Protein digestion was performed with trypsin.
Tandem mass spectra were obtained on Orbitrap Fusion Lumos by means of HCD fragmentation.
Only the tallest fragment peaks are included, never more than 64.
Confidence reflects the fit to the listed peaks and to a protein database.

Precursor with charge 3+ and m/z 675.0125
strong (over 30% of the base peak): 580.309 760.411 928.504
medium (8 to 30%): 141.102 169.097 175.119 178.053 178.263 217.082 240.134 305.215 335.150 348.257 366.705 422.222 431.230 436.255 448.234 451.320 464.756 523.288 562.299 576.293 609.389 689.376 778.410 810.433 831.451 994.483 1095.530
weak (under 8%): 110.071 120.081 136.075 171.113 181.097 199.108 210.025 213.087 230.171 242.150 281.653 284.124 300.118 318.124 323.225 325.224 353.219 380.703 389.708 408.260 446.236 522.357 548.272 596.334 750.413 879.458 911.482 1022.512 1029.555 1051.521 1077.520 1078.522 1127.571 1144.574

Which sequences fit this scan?
(tmtpro)-MSGPTTDTPAAIQIC(cam)R
Certainty: secure, 99%

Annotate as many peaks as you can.
internal-PA-28 (141.102), internal-PA (169.097), internal-PT-28 (171.113), y1 (175.119), internal-PT-18 (181.097), internal-PT (199.108), internal-TD (217.082), internal-PAA (240.134), internal-IQ (242.150), whole tag (305.215), y2-17 (318.124), y2 (335.150), internal-PAAI (353.219), a1 (408.260), b1 (436.255), y3 (448.234), y8^2 (464.756), b2 (523.288), b3-18 (562.299), y4 (576.293), b3 (580.309), y5 (689.376), a5 (750.413), y6 (760.411), b5 (778.410), y7 (831.451), b6 (879.458), y8-17 (911.482), y8 (928.504), b7 (994.483), y9 (1029.555), b8-18 (1077.520), b8-18 13C (1078.522), b8 (1095.530), y10 (1144.574)